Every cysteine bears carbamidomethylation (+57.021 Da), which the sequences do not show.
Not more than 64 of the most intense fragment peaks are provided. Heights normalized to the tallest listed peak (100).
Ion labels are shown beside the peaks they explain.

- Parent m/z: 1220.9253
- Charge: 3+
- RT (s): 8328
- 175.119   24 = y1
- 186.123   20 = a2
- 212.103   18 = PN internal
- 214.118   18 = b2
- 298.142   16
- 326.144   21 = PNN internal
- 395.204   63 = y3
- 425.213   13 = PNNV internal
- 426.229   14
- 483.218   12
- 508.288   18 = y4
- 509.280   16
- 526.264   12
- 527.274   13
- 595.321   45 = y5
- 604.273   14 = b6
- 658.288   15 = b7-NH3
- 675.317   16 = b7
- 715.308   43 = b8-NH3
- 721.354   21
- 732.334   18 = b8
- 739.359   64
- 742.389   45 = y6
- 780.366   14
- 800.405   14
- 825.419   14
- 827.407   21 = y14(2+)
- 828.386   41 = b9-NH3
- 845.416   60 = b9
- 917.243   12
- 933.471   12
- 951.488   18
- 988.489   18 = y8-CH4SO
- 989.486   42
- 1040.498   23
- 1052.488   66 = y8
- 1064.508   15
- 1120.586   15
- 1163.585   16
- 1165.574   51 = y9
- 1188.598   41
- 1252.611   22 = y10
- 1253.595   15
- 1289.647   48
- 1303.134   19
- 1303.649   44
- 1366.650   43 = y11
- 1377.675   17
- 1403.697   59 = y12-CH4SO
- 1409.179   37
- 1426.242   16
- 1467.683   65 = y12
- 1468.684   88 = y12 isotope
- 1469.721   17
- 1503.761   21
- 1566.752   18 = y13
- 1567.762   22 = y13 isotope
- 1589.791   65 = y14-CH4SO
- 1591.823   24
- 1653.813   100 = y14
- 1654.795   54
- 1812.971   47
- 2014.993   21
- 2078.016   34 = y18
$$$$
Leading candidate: NVFDGAAGLPDPGTGLTPNNVSVTNSLYM[Oxidation]FSLGYR (prob. 99%)
Modified residues: oxidation on M29
Calculated monoisotopic mass: 3659.7566 Da
Precursor mass error: -0.7 ppm
Matched intensity: 60%
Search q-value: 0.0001
Protein: Outer membrane protein beta-barrel domain-containing protein (Bd0101, Q6MRH9)
Position in protein: 356-390
Residues whose order the peaks leave open: N1-V2, F3-A6, P10-T17, P18-V21, Y28-M29, G33-Y34

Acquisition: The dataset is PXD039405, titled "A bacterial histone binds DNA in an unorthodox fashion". Recorded for this sample: organism: Bdellovibrio bacteriovorus; material: cells; extract: whole cell extract; method: Q Exactive, HCD, 120 min gradient. For digestion, trypsin was used. The fragments were produced by HCD.